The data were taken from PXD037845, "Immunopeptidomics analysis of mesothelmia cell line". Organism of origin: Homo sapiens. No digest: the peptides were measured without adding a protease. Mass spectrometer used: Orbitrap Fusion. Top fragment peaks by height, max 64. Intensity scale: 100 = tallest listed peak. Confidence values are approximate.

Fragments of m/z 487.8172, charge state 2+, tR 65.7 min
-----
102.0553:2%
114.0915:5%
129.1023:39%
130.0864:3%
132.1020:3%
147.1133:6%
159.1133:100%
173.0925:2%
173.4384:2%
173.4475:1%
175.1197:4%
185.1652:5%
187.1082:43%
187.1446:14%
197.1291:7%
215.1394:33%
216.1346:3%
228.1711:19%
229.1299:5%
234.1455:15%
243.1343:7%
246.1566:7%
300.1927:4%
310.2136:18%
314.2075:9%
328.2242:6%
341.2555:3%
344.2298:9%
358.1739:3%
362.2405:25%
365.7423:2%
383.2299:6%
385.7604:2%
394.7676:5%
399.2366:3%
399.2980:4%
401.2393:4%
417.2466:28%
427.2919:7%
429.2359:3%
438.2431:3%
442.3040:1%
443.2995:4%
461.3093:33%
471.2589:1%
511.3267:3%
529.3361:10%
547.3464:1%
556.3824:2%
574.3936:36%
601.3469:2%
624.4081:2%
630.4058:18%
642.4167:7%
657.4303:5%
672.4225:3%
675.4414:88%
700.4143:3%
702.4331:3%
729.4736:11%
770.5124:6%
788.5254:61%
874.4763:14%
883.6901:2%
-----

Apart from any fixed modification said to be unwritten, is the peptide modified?
No, none to report.

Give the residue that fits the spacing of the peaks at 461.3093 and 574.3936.
For a gap of 113.0843, the match is leucine or isoleucine (L/I), with residue mass 113.0841.

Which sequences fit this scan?
SVITIVKSK
ID confidence: 99%

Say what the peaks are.
159.11	a2
675.44	y6
788.53	y7
187.11	b2
129.10	y1-H2O
574.39	y5
461.31	y4
215.14	int. IT
362.24	y3
228.17	int. VK
310.21	int. ITI-H2O
234.15	y2
187.14	int. IT-CO
344.23	y3-H2O
314.21	int. VIT
427.29	int. VITI
197.13	int. IT-H2O
383.23	b4-H2O
770.51	y7-H2O
147.11	y1
328.22	int. ITI
657.43	y6-H2O
394.77	y7²⁺
443.30	y4-H2O
401.24	b4
300.19	b3
216.13	y2-H2O
341.26	int. IVK
130.09	y1-NH3
556.38	y5-H2O
385.76	y7-H2O²⁺
442.30	int. TIVK

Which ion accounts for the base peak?
m/z 159.1133 is assigned as a2, that is, the first 2 residues (SV), charge 1+, minus CO.